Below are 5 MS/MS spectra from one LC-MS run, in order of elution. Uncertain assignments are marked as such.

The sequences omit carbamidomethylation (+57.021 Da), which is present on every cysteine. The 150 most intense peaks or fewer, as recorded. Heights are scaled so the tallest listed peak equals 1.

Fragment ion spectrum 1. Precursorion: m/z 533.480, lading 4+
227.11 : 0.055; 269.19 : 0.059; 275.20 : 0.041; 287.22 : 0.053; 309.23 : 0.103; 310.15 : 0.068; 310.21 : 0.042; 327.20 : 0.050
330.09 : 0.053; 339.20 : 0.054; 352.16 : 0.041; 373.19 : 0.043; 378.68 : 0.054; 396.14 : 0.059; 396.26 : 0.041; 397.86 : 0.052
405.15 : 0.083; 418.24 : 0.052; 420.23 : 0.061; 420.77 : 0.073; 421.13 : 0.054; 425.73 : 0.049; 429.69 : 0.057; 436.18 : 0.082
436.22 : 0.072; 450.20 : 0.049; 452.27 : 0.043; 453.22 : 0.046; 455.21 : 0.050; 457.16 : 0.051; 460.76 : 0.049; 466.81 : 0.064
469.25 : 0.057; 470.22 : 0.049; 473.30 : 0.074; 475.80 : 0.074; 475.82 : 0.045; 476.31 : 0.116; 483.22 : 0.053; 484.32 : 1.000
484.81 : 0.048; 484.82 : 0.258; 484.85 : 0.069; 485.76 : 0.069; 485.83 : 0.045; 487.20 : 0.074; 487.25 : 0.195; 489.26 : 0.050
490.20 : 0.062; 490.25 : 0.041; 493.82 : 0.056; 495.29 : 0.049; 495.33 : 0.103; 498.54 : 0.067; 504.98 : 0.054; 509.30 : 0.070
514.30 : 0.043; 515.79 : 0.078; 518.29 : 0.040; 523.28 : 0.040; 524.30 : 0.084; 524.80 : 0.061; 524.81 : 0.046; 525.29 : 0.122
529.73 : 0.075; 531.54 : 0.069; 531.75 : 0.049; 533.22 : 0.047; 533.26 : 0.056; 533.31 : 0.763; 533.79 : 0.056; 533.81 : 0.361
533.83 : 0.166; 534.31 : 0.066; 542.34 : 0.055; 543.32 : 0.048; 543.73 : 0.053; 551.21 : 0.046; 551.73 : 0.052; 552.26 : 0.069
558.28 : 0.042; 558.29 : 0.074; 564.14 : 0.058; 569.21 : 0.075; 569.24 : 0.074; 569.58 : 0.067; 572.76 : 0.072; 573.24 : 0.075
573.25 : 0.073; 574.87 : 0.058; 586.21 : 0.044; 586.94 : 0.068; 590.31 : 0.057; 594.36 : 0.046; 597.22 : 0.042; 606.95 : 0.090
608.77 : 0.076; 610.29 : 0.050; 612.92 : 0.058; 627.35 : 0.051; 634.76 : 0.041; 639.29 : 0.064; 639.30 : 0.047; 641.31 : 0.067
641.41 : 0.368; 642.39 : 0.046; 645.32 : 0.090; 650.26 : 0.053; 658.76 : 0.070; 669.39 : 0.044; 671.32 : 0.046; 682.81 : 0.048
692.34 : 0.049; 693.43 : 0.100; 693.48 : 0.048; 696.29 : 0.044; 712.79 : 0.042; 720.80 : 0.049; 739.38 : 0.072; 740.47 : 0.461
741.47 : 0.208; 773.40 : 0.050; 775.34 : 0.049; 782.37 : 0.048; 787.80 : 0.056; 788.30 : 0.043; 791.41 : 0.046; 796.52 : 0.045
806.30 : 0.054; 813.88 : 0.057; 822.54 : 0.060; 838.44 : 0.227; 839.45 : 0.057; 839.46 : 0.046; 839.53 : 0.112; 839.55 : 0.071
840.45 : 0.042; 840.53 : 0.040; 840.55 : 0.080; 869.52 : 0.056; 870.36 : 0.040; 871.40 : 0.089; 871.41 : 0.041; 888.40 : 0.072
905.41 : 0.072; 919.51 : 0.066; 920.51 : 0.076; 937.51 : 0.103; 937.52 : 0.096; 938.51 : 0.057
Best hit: QEDTENHPKT[Phospho]PESAPENK, 0.80; QEDTENHPKTPES[Phospho]APENK, 0.10
The fragments leave the site open.
Peaks accounted for (top candidate): 487.25: y4 | 558.29: y5 | 645.32: y6 | 871.40: y8 | 436.22: y8++ | 639.29: y11++ | 586.94: y15+++ | 469.25: y4-H2O | 470.22: y4-NH3 | 378.68: y7-H2O++ | 590.31: y11-H3PO4++ | 888.40: y16-H3PO4++ | 457.16: b4-NH3 | 586.21: b5-NH3

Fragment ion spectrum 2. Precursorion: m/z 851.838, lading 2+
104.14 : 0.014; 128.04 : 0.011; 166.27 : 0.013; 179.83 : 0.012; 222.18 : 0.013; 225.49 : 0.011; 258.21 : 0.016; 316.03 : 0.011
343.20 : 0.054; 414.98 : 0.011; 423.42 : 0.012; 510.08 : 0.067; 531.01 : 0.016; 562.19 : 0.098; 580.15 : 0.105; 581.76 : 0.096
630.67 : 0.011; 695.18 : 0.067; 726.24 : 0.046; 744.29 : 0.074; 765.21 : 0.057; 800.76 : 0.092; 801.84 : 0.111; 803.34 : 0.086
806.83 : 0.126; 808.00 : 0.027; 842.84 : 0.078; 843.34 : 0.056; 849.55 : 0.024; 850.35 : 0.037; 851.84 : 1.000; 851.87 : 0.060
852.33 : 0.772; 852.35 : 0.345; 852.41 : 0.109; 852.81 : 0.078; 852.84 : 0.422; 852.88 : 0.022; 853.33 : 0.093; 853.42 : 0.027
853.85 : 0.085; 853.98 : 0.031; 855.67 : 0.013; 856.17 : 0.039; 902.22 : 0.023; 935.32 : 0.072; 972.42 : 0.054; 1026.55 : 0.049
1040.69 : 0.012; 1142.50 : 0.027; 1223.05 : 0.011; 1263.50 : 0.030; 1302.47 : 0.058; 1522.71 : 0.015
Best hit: SGCCDDSALARS[Phospho]PAR, 0.55; SGCCDDS[Phospho]ALARSPAR, 0.05; other, 0.40
The fragments leave the site open.
Peaks accounted for (top candidate): 343.20: y3 | 580.15: b5 | 695.18: b6 | 842.84: parent-H2O++ | 851.84: parent++ | 843.34: parent-H2O++ iso1 | 852.33: parent++ iso1

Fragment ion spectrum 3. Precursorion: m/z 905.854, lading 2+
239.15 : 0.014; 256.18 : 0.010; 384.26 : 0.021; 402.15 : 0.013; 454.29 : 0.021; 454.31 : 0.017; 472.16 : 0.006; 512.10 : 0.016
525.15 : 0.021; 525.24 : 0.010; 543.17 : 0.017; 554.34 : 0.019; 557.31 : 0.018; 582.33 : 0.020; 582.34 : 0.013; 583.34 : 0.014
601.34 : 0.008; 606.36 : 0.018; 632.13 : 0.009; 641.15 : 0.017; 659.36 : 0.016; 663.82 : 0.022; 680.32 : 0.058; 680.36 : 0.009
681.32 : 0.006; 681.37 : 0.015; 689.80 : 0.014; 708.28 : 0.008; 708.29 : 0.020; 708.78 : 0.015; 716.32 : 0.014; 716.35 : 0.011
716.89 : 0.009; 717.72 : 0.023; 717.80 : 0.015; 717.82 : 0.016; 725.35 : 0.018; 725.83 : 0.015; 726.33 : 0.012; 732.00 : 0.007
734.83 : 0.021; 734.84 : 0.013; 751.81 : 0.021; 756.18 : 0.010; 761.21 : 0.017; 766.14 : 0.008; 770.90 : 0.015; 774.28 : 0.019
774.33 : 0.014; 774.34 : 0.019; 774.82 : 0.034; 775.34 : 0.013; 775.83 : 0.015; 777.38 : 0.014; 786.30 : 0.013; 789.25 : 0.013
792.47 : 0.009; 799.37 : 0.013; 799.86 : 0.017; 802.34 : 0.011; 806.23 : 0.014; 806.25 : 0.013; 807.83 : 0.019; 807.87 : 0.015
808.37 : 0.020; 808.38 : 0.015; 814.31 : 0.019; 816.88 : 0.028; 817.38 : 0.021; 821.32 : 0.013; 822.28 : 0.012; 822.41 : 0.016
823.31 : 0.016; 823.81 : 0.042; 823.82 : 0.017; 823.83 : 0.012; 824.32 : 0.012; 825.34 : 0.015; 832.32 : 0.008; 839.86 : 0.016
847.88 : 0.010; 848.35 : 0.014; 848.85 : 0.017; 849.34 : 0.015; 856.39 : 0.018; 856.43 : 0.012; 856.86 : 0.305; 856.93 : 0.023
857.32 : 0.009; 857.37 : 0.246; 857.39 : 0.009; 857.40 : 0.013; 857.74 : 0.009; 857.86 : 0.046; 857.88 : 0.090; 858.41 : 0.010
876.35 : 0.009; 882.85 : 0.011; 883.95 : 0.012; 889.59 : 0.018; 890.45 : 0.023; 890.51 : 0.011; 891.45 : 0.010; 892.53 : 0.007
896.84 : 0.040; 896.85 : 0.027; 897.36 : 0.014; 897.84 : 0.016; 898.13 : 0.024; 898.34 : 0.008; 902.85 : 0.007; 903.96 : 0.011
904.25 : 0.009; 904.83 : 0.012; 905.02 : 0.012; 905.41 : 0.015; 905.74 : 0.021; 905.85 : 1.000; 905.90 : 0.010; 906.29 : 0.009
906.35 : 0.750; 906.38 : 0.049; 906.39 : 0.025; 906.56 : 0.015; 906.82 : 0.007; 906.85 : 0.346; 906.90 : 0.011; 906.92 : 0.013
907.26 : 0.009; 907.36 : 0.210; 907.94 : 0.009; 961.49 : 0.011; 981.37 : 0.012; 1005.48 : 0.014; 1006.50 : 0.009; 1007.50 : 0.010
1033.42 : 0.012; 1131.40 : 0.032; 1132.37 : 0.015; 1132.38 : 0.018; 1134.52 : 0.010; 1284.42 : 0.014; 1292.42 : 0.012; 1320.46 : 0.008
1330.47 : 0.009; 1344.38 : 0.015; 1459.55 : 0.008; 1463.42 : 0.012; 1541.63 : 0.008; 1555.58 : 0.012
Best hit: VRKS[Phospho]EPLDES[Phospho]DNDF, 0.99
Residues whose order the peaks leave open: V1-K3, S4-E5, P6-L7, S10-D11, N12-D13
Peaks accounted for: 806.23: y6 | 1131.40: y9 | 384.26: b3 | 680.32: b5 | 890.45: b7 | 1005.48: b8 | 1134.52: b9 | 708.78: b11++ | 823.31: b13++ | 1033.42: y9-H3PO4 | 239.15: b2-NH3 | 582.34: b5-H3PO4 | 792.47: b7-H3PO4 | 774.33: b13-H3PO4++ | 814.31: b13-H2O++ | 856.86: parent-H3PO4++ | 896.84: parent-H2O++ | 905.85: parent++ | 681.32: b5 iso1 | 823.82: b13++ iso1 | 824.32: b13++ iso2 | 857.37: parent-H3PO4++ iso1 | 891.45: b7 iso1 | 906.35: parent++ iso1

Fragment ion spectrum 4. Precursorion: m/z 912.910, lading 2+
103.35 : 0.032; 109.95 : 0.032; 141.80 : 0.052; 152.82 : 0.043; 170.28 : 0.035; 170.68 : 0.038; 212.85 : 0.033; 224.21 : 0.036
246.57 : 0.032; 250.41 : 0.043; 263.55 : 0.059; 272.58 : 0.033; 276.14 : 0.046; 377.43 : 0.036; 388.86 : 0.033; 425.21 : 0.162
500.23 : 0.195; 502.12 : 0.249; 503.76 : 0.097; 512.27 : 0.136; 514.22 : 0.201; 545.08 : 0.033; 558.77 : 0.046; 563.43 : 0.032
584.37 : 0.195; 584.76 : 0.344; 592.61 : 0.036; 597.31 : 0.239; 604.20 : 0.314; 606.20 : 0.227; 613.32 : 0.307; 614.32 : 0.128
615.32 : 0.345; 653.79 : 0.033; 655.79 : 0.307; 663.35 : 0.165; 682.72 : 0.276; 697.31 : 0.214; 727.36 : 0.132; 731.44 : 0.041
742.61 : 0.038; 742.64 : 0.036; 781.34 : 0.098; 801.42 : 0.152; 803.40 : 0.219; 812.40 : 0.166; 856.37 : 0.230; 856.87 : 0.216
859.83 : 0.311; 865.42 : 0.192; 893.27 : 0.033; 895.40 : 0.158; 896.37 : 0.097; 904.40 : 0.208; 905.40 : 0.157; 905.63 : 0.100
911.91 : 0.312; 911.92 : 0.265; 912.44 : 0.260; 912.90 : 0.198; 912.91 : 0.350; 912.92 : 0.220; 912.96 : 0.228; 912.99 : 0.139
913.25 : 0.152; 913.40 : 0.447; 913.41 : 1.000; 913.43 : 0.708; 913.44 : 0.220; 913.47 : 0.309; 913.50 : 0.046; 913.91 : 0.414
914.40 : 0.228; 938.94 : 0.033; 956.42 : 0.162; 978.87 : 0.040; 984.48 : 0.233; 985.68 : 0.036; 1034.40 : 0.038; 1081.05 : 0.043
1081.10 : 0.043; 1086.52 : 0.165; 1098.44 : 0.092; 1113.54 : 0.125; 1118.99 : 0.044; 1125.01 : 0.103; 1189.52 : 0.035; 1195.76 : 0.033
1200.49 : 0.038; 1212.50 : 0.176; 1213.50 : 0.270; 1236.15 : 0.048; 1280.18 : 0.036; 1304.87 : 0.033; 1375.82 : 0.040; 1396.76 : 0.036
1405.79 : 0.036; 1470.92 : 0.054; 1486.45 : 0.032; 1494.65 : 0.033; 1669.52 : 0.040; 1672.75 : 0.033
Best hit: LQEELNTTDLY[Phospho]SYR, 0.95
Residues whose order the peaks leave open: Q2-E4, L10-Y11, S12-R14
Peaks accounted for: 425.21: y3 | 781.34: y5 | 896.37: y6 | 1098.44: y8 | 1212.50: y9 | 856.37: y13++ | 500.23: b4 | 613.32: b5 | 727.36: b6 | 904.40: parent-NH3++ | 912.91: parent++ | 614.32: b5 iso1 | 856.87: y13++ iso1

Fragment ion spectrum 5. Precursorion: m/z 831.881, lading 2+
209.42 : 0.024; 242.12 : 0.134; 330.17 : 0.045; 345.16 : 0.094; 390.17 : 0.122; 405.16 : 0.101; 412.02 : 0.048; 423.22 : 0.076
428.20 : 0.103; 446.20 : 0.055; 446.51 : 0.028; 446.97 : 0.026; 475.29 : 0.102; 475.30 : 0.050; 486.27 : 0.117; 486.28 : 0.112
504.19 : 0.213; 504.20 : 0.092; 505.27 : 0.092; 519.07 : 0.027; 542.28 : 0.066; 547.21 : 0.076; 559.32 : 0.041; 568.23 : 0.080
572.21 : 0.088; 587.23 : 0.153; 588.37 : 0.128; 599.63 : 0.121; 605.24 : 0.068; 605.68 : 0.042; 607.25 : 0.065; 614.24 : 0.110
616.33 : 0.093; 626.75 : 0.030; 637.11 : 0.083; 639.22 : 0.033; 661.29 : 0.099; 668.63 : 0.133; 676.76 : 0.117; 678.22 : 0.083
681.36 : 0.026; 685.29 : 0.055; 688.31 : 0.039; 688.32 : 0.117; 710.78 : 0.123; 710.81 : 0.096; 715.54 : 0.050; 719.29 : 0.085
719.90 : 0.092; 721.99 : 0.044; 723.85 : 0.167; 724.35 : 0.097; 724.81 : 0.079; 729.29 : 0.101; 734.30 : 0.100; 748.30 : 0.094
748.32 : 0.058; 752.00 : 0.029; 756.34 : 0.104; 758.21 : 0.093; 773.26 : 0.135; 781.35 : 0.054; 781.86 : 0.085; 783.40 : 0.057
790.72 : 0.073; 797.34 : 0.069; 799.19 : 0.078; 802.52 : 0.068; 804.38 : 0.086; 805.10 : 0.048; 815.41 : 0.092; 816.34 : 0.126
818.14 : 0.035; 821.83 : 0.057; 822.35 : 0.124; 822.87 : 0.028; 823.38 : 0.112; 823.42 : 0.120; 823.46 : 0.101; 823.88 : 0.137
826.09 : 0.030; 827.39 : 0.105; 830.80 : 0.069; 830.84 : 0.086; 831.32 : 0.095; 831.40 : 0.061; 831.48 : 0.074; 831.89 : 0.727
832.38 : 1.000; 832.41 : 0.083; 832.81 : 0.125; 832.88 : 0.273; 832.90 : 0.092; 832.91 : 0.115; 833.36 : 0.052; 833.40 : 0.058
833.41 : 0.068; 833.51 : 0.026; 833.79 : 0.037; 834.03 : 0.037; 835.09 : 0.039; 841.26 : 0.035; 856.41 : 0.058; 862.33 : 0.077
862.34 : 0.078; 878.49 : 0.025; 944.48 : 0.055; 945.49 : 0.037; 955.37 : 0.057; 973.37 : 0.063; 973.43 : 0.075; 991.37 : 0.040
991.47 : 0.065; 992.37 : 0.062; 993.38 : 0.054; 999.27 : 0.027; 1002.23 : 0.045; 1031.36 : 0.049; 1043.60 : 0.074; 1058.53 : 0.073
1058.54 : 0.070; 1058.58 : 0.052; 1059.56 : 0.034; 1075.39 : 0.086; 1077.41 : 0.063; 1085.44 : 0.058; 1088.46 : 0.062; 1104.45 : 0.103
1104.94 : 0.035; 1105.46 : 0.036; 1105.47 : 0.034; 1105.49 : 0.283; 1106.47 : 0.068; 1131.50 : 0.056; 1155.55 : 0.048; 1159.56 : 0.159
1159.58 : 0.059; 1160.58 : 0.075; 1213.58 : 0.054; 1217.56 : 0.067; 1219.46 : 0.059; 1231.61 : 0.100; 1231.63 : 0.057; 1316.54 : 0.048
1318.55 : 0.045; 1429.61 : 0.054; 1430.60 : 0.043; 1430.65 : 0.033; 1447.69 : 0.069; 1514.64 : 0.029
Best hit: TDSEATNIY[Phospho]LQLSK, 0.99
Residues whose order the peaks leave open: S3-A5, I8-Y9, S13-K14
Peaks accounted for: 475.29: y4 | 588.37: y5 | 944.48: y7 | 1058.53: y8 | 1159.58: y9 | 723.85: y12++ | 781.35: y13++ | 504.19: b5 | 605.24: b6 | 719.29: b7 | 1075.39: b9 | 1316.54: b11 | 1429.61: b12 | 1213.58: y10-NH3 | 587.23: b6-H2O | 822.87: parent-H2O++ | 823.38: parent-NH3++ | 831.89: parent++ | 724.35: y12++ iso1 | 823.88: parent-NH3++ iso1 | 832.38: parent++ iso1 | 832.88: parent++ iso2 | 945.49: y7 iso1 | 1160.58: y9 iso1

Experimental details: Species: Homo sapiens. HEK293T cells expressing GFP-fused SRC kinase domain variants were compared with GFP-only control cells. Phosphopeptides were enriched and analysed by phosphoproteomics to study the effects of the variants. Conditions of this sample: strain: HEK293T; material: cell lysate; extract: TiO2 phosphopeptide enrichment. The peptides come from proteins digested with trypsin.